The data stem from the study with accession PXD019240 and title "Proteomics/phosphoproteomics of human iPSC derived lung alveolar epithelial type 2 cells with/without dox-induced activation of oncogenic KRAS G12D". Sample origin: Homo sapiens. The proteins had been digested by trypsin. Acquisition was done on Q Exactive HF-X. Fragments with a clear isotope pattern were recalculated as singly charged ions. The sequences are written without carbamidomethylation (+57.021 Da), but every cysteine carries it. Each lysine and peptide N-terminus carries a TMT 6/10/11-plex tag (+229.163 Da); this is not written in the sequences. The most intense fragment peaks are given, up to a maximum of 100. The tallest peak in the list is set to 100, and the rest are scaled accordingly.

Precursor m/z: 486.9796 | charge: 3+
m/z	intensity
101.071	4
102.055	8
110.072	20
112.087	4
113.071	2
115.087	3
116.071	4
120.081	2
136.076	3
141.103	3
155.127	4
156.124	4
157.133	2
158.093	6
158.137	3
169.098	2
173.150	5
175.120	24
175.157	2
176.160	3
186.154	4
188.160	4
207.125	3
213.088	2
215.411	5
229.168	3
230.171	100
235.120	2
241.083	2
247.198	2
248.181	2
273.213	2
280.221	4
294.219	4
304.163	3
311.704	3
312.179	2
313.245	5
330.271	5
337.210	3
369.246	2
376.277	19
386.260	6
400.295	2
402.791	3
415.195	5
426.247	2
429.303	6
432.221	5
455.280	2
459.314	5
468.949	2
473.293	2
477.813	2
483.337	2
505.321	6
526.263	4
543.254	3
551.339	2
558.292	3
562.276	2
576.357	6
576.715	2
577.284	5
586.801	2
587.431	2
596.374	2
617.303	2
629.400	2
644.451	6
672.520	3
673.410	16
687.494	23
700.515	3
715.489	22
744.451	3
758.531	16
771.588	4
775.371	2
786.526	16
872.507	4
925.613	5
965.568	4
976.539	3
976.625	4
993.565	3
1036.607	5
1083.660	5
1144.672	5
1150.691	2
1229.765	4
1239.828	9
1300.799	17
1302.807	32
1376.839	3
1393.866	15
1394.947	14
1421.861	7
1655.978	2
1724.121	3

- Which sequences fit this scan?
  KGAAPAEK (firm, 99%)

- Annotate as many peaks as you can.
  376.277 (y1), 505.321 (y2), 576.357 (y3), 673.410 (y4), 337.210 (y4++), 744.451 (y5), 872.507 (y7), 587.431 (b1), 294.219 (b1++), 644.451 (b2), 715.489 (b3), 786.526 (b4), 477.813 (b6++), 1083.660 (b7), 687.494 (a3), 758.531 (a4), 102.055 (imm. E), 230.171 (intact tag)

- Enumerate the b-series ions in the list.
  b1, b2, b3, b4, b6 and b7.